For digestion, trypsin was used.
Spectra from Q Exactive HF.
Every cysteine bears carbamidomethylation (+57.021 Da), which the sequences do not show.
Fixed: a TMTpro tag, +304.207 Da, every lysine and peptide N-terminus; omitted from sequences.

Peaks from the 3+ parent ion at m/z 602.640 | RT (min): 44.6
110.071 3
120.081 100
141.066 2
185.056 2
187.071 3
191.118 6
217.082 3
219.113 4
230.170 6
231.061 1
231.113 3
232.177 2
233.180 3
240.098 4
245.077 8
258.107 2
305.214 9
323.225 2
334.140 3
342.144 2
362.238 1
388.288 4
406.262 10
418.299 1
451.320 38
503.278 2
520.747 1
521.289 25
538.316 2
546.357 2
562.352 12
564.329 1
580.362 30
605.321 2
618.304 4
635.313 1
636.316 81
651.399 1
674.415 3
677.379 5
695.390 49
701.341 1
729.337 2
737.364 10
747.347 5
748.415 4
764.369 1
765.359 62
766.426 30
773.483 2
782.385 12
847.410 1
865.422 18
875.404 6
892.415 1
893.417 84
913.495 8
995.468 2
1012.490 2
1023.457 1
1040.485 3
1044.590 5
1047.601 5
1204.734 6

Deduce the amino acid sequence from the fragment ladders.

Precursor m/z = 602.640, charge = 3+, neutral mass = 1804.898 Da.

y ladder (C-terminus first), start = water + proton (19.018):
y1 451.320: +432.302 = K(+304.21)
y2 580.362: +129.042 = E
y3 695.390: +115.028 = D
y4 766.426: +71.036 = A
y5 913.495: +147.069 = F
Difference between MH+ and the last y ion: 892.41 = a stretch that the mass alone does not identify

b ions, from the N-terminus, starting at a proton (1.007):
b1 406.262: +405.255 = T with the terminal +304.21
b2 521.289: +115.027 = D
b3 636.316: +115.027 = D
b4 765.359: +129.043 = E
b5 893.417: +128.058 = Q
b6 1040.485: +147.068 = F

Result: TDDEQFADEK, 1804.898 Da (calculated).

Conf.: almost certain
Ion assignments: 120.081 [immonium F], 187.071 [int(AD)], 191.118 [int(FA-CO)], 217.082 [int(DE-CO)], 219.113 [int(FA)], 231.061 [int(DD)], 240.098 [int(EQ-H2O)], 245.077 [int(DE)], 258.107 [int(EQ)], 305.214 [intact tag], 334.140 [int(FAD)], 406.262 [b1+], 451.320 [y1+], 503.278 [b2-H2O+], 521.289 [b2+], 562.352 [y2-H2O+], 580.362 [y2+], 618.304 [b3-H2O+], 636.316 [b3+], 677.379 [y3-H2O+], 695.390 [y3+], 737.364 [a4+], 747.347 [b4-H2O+], 748.415 [y4-H2O+], 765.359 [b4+], 766.426 [y4+], 865.422 [a5+], 875.404 [b5-H2O+], 893.417 [b5+], 913.495 [y5+], 1012.490 [a6+], 1023.457 [b6-NH3+], 1040.485 [b6+]